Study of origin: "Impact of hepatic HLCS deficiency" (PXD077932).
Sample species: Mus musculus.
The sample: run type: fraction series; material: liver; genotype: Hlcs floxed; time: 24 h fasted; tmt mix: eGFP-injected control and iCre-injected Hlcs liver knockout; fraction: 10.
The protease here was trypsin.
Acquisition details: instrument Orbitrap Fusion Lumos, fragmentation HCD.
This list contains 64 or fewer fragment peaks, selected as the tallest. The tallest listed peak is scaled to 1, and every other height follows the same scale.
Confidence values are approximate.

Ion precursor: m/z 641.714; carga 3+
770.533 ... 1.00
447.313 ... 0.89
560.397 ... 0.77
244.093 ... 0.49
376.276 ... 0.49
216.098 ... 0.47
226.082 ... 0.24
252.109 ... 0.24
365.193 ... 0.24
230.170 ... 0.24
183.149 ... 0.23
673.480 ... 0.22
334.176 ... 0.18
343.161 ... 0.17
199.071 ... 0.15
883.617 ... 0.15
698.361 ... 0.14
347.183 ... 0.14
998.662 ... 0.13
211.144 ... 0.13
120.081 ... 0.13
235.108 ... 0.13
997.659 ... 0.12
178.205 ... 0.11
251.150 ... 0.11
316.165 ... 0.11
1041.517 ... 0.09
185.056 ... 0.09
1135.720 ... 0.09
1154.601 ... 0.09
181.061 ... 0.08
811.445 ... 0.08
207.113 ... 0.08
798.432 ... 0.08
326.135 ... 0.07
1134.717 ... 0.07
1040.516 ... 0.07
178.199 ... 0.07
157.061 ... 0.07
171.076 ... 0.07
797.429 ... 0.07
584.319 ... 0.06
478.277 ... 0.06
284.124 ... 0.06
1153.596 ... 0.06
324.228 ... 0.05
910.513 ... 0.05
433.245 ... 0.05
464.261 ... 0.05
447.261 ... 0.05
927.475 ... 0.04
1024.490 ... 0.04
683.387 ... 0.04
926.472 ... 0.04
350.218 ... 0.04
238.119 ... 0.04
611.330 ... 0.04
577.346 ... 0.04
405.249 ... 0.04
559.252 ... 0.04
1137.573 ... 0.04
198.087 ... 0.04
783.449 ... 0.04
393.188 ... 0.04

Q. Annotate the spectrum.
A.
- y1, 376.276
- y2, 447.313
- y3, 560.397
- y4, 673.480
- y5, 770.533
- y6, 883.617
- y7, 997.659
- y8, 1134.717
- b2, 244.093
- b3, 343.161
- b8, 926.472
- b9, 1040.516
- b10, 1153.596
- b2-H2O, 226.082
- b3-NH3, 326.135
- b5-H2O, 559.252
- a2, 216.098
- int(LP-CO), 183.149
- int(SF-CO), 207.113
- int(LP), 211.144
- int(SF), 235.108
- int(IH), 251.150
- int(HN), 252.109
- int(VSF-H2O), 316.165
- int(LPI), 324.228
- int(VSF), 334.176
- int(VIH), 350.218
- int(IHN), 365.193
- int(VSFV), 433.245
- int(SFVI), 447.261
- int(VIHN), 464.261
- int(IHNL), 478.277
- immonium F, 120.081
- whole tag, 230.170
- b8 13C, 927.475
- y7 13C, 998.662
- y8 13C, 1135.720

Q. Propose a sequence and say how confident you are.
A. NEVSFVIHNLPIIAK(+229.16) (0.99)

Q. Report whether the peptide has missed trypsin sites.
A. It has none.

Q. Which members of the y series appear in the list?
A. y1, y2, y3, y4, y5, y6, y7 and y8.